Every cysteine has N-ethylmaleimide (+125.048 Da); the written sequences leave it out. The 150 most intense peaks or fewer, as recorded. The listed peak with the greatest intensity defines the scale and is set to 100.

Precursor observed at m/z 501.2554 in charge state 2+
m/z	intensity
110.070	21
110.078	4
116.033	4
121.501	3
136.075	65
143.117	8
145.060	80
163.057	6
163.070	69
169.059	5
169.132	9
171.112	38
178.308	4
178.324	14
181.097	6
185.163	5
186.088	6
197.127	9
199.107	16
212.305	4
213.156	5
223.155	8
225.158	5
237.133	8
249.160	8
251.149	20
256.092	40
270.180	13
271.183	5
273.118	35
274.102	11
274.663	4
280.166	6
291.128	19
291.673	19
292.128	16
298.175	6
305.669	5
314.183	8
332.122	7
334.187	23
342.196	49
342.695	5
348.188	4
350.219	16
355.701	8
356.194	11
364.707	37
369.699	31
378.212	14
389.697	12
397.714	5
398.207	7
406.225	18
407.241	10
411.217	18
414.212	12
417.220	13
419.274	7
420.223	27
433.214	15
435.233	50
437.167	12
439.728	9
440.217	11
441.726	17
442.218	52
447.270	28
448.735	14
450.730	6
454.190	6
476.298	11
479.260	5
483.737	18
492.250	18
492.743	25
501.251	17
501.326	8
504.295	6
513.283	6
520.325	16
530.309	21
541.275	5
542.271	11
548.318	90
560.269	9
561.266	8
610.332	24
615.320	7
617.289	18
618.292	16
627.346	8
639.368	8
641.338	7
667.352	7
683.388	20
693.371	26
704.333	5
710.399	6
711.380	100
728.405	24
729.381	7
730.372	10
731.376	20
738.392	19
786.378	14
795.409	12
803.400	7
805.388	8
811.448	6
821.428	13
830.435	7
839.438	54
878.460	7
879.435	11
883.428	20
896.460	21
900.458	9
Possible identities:
1. TPVHLYQGS (confidence 0.99)
Mods: none
Chemical formula: C45H68N12O14
Calculated monoisotopic mass: 1000.4978 Da
Precursor mass error: -1.5 ppm
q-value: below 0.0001
Termini: one end was not made by the enzyme
Stretches of unproven order: none
Explained peaks:
y2 163.070
y3 291.128
y4 454.190
y6 704.333
y7 803.400
y8 900.458
y8²⁺ 450.730
b2 199.107
b3 298.175
b4 435.233
b5 548.318
b5²⁺ 274.663
b6 711.380
b6²⁺ 356.194
b7 839.438
b7²⁺ 420.223
b8 896.460
b8²⁺ 448.735
y2-H2O 145.060
y3-H2O 273.118
y3-NH3 274.102
y4-NH3 437.167
y7-NH3 786.378
y8-NH3 883.428
y8-H2O²⁺ 441.726
y8-NH3²⁺ 442.218
b2-H2O 181.097
b3-H2O 280.166
b4-H2O 417.220
b5-H2O 530.309
b6-H2O 693.371
b7-H2O 821.428
b7-H2O²⁺ 411.217
b8-NH3 879.435
b8-H2O²⁺ 439.728
b8-NH3²⁺ 440.217
a2 171.112
a3 270.180
a4 407.241
a5 520.325
a6 683.388
a7 811.448
precursor-H2O²⁺ 492.250
precursor-NH3²⁺ 492.743
precursor²⁺ 501.251
int(PV-CO) 169.132
int(QG) 186.088
int(PV) 197.127
int(HL-CO) 223.155
int(VH) 237.133
int(HL) 251.149
int(YQ) 292.128
int(PVH) 334.187
int(VHL) 350.219
int(HLY) 414.212
int(PVHL) 447.270
int(VHLY) 513.283
int(HLYQ) 542.271
int(PVHLY) 610.332
int(PVHLYQ) 738.392
imm(H) 110.070
imm(Y) 136.075
a3 isotope 271.183

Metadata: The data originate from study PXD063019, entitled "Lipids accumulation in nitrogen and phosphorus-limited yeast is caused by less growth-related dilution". The study covers Yarrowia lipolytica and Rhodotorula toruloides. Conditions of this sample: strain: IFO0880; material: cells; method: label-free data-dependent acquisition, Orbitrap Fusion Lumos. enzyme=trypsin. The spectra were recorded with HCD fragmentation.